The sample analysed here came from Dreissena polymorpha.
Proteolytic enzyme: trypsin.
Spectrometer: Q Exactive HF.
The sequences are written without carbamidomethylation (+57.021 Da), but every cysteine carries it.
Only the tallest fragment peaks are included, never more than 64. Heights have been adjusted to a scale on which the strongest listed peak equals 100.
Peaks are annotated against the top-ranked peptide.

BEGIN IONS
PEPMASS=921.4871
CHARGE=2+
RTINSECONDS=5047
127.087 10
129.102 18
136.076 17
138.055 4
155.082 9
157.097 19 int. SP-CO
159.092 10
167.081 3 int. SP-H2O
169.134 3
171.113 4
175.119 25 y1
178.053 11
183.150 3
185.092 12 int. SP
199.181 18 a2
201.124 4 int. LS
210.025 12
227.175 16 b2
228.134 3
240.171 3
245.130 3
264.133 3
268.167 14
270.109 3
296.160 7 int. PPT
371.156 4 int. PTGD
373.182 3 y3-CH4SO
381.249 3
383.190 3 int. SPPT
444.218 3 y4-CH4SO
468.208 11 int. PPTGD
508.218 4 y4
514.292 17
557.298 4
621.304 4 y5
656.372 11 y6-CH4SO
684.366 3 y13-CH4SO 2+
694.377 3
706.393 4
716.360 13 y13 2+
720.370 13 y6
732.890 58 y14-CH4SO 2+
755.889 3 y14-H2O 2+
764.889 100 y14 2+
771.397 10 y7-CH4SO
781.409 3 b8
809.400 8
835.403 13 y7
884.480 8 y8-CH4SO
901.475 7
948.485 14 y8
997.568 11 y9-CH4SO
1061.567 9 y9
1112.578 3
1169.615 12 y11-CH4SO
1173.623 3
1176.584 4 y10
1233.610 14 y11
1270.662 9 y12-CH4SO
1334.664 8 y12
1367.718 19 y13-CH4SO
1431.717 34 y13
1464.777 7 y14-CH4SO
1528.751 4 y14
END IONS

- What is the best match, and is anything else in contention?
  LLSPPTGDLLDVLAM[+15.9949]DR, 99%

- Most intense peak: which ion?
  m/z 764.889: y14 2+, the last 14 residues (PPTGDLLDVLAMDR), charge 2+.

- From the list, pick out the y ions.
  y1, y4, y5, y6, y7, y8, y9, y10, y11, y12, y13 and y14.

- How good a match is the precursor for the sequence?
  Against the calculated m/z of 921.4875, the error is -0.4 ppm.

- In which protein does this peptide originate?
  FAS1 domain-containing protein (DPMN_084567, A0A9D3YET0), residues 631 to 647 (not unique: other genes encoding it, 1).